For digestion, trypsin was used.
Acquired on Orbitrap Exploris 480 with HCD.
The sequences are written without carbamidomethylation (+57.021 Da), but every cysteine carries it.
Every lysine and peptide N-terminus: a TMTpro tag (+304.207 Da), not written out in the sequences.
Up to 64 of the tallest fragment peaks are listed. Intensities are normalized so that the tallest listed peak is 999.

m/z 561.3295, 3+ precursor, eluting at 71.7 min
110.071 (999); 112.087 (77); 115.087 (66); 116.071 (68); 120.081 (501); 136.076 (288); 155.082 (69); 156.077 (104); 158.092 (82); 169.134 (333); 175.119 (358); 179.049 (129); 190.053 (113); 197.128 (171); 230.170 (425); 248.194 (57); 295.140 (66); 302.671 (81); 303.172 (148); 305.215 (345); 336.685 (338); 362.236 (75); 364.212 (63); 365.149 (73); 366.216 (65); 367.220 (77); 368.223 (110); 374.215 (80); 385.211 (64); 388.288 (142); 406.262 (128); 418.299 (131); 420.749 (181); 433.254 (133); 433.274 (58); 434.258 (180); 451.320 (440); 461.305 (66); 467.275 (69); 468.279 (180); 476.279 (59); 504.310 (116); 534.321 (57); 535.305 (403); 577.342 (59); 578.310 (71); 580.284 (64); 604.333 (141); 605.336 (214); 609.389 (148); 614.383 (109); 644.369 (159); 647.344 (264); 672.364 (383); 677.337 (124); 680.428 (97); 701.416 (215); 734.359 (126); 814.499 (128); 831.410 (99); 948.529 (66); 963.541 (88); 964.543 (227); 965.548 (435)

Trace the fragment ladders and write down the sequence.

The precursor's neutral mass is 1680.967 Da, given m/z 561.3295 and charge 3+.

The y ions, taken from the C-terminus, build up from water plus a proton (19.018):
y1 451.320: +432.302 = K(+304.21)
y2 614.383: +163.063 = Y
y3 701.416: +87.033 = S
y4 814.499: +113.083 = L/I
From the end of the y ladder to the whole peptide (MH+): 867.47 = a gap (residues unknown)

b ions in order from the N-terminus, measured from a proton (1.007):
b1 406.262: +405.255 = T with the terminal +304.21
b2 535.305: +129.043 = E
b3 672.364: +137.059 = H

Across the two ladders, b 672.364 to the complement of y 814.499: 196.12 = perhaps P + V (order unknown)

Reading, N- to C-terminus: TEH(196.12 Da)LSYK (unresolved stretches are given as masses). L is written for L/I.

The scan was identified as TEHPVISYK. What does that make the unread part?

PV accounts for the 196.12 gap (calc. 196.121).
Calculated mass 1680.970 Da; observed 1680.967 Da.

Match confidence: confident
Fragment annotation: 110.071 [imm. H], 136.076 [imm. Y], 305.215 [tag ion], 336.685 [b3(2+)], 385.211 [b4(2+)], 406.262 [b1], 451.320 [y1], 535.305 [b2], 614.383 [y2], 644.369 [a3], 672.364 [b3], 701.416 [y3], 814.499 [y4]
Probably mixed in: GGGGNFGPGPGSNFR (3+), giving 175.119 [y1], 476.279 [b3], 580.284 [y5], 647.344 [b5], 677.337 [y6], 734.359 [y7], 831.410 [y8]